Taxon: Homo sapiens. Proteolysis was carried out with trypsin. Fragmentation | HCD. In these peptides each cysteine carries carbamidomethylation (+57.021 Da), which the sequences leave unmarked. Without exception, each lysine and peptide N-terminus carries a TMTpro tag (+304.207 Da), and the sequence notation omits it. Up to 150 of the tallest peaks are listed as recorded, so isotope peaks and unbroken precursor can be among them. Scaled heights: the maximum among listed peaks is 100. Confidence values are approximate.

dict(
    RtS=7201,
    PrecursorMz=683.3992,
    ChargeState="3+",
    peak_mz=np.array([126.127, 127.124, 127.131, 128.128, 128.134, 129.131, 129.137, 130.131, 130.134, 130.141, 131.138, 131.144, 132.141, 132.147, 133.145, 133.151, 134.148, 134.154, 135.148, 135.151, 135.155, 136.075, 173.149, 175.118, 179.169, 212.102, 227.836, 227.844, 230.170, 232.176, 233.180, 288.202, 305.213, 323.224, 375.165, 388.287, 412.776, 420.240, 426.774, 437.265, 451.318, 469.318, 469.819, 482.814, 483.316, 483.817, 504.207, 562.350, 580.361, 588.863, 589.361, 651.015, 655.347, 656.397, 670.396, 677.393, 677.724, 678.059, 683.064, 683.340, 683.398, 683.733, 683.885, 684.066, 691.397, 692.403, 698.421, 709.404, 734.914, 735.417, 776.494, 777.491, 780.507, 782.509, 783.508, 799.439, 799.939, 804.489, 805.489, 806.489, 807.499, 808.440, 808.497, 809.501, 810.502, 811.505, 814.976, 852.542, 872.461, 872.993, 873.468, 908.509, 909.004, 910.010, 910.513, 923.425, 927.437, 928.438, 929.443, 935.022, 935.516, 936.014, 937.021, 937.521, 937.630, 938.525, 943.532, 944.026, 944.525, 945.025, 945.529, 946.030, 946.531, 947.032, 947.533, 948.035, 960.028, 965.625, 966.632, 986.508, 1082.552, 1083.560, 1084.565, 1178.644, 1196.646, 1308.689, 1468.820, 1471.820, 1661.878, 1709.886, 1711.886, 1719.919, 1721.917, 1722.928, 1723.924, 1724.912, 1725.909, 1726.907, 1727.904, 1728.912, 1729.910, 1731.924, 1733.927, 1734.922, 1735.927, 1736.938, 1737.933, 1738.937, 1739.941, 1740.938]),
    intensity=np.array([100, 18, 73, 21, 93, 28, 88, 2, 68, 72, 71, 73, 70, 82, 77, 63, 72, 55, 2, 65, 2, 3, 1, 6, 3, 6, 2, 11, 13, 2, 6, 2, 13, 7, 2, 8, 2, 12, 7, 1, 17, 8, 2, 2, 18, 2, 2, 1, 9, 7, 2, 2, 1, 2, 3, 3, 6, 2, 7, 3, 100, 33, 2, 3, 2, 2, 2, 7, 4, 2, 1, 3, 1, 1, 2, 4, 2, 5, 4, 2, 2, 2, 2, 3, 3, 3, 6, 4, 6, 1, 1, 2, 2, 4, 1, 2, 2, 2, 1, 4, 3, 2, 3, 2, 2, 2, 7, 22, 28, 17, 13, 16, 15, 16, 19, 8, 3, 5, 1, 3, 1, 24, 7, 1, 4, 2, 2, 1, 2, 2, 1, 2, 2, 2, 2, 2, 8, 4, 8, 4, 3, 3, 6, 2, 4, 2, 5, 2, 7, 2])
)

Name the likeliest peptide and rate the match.
1. DKLPNYEEK, probability 99%

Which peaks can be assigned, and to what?
451.318	y1
580.361	y2
709.404	y3
872.461	y4
986.508	y5
1083.560	y6
1196.646	y7
814.976	y8^2+
420.240	b1
852.542	b2
426.774	b2^2+
965.625	b3
483.316	b3^2+
588.863	b5^2+
670.396	b6^2+
1468.820	b7
734.914	b7^2+
799.439	b8^2+
562.350	y2-18
691.397	y3-18
1178.644	y7-18
937.630	a3
677.393	p-18^3+
677.724	p-17^3+
683.398	p^3+
375.165	PNY internal
504.207	PNYE internal
136.075	immonium Y
305.213	whole tag
126.127	tag reporter
127.124	tag reporter
127.131	tag reporter
128.128	tag reporter
128.134	tag reporter
129.131	tag reporter
129.137	tag reporter
130.131	tag reporter
130.134	tag reporter
130.141	tag reporter
131.138	tag reporter
131.144	tag reporter
132.141	tag reporter
132.147	tag reporter
133.145	tag reporter
133.151	tag reporter
134.148	tag reporter
134.154	tag reporter
135.148	tag reporter
135.151	tag reporter
135.155	tag reporter
483.817	b3^2+ 13C
589.361	b5^2+ 13C
678.059	p-17^3+ 13C
683.733	p^3+ 13C
684.066	p^3+ 13C2
735.417	b7^2+ 13C
799.939	b8^2+ 13C
873.468	y4 13C
966.632	b3 13C
1084.565	y6 13C